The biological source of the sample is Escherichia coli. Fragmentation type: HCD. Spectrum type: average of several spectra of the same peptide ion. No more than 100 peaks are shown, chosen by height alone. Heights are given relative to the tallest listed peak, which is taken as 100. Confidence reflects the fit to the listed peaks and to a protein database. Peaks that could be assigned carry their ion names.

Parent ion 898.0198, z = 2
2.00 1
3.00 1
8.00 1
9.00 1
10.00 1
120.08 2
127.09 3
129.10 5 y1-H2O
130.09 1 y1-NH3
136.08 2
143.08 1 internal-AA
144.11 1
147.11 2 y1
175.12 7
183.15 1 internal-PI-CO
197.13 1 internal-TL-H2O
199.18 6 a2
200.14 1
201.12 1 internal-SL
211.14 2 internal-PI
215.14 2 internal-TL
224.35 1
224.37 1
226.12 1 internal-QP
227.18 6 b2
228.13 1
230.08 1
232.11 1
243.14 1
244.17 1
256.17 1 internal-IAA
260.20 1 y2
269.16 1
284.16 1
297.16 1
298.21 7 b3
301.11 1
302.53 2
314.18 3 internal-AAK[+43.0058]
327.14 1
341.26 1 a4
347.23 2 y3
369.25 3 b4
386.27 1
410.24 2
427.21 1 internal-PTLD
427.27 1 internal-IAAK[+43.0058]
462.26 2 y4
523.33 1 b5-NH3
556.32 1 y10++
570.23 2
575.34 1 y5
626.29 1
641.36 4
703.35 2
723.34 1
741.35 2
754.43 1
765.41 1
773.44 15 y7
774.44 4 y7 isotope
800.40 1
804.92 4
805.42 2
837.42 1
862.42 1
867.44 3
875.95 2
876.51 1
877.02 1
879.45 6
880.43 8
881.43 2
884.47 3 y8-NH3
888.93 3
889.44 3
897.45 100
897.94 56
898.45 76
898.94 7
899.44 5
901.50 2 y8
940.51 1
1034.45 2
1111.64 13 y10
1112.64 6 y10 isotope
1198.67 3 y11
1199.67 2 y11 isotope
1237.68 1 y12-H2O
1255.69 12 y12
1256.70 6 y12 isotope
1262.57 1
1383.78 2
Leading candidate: LIAAK[+43.0058]GSPIQPTLDSLK (prob. 0.99)
Mods: carbamylation on K5
Share of listed intensity explained: 27%
Cleavages seen: 13 of 16
Protein's organism: Escherichia coli